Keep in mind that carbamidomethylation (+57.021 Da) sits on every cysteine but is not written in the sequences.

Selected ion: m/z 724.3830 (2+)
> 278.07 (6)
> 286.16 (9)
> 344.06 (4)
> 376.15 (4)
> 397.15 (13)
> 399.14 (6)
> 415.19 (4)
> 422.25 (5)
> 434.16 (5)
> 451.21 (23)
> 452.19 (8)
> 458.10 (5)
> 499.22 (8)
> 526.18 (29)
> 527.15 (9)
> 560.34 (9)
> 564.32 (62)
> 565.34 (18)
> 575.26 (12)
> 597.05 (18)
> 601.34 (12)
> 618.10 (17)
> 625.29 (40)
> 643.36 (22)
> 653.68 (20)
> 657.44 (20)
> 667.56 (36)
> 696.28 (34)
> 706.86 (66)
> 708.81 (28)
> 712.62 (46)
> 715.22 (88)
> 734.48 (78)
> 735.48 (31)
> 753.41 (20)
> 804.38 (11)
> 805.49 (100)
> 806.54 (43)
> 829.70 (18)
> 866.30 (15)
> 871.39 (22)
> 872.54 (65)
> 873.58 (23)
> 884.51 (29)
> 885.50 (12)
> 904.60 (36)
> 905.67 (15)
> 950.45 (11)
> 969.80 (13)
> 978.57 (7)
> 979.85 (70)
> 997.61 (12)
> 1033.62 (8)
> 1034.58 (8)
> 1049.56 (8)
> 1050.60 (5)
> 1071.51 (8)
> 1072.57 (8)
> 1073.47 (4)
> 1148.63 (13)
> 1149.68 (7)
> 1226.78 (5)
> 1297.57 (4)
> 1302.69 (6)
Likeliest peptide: EGLDEVAGIINDAK[Label:2H(4)]
Confidence: confident
Other candidates: nothing close
Calculated monoisotopic mass: 1446.7504 Da
Error: +0.7 ppm
Matched intensity: 55%
Cleavages seen: 9 of 13
Source protein: Cytoskeleton-associated protein 5 (CKAP5, Q14008)
Position in protein: 879-892
Species: Homo sapiens
Fragment annotation:
> 278.07 (6) ?
> 286.16 (9) ?
> 344.06 (4) ?
> 376.15 (4) ?
> 397.15 (13) b4-18
> 399.14 (6) ?
> 415.19 (4) b4
> 422.25 (5) ?
> 434.16 (5) y4-17
> 451.21 (23) y4
> 452.19 (8) y4 M+1
> 458.10 (5) ?
> 499.22 (8) ?
> 526.18 (29) b5-18
> 527.15 (9) b5-18 M+1
> 560.34 (9) ?
> 564.32 (62) y5
> 565.34 (18) y5 M+1
> 575.26 (12) ?
> 597.05 (18) ?
> 601.34 (12) ?
> 618.10 (17) ?
> 625.29 (40) b6-18
> 643.36 (22) b6
> 653.68 (20) ?
> 657.44 (20) ?
> 667.56 (36) ?
> 696.28 (34) b7-18
> 706.86 (66) ?
> 708.81 (28) ?
> 712.62 (46) ?
> 715.22 (88) prec-18^2+
> 734.48 (78) y7
> 735.48 (31) y7 M+1
> 753.41 (20) b8-18
> 804.38 (11) ?
> 805.49 (100) y8
> 806.54 (43) y8 M+1
> 829.70 (18) ?
> 866.30 (15) ?
> 871.39 (22) ?
> 872.54 (65) ?
> 873.58 (23) ?
> 884.51 (29) b9
> 885.50 (12) b9 M+1
> 904.60 (36) y9
> 905.67 (15) y9 M+1
> 950.45 (11) ?
> 969.80 (13) ?
> 978.57 (7) ?
> 979.85 (70) ?
> 997.61 (12) b10
> 1033.62 (8) y10
> 1034.58 (8) ?
> 1049.56 (8) ?
> 1050.60 (5) ?
> 1071.51 (8) ?
> 1072.57 (8) ?
> 1073.47 (4) ?
> 1148.63 (13) y11
> 1149.68 (7) y11 M+1
> 1226.78 (5) b12
> 1297.57 (4) b13
> 1302.69 (6) ?

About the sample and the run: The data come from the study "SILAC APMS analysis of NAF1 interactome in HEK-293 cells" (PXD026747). Species sampled: Homo sapiens. Experimental condition: strain: Flp-In T-REx 293; material: cells; time: 3 h induction. For digestion, trypsin was used. Note that the instrument was LTQ Orbitrap Elite. Fragment tolerance: 0.5 m/z.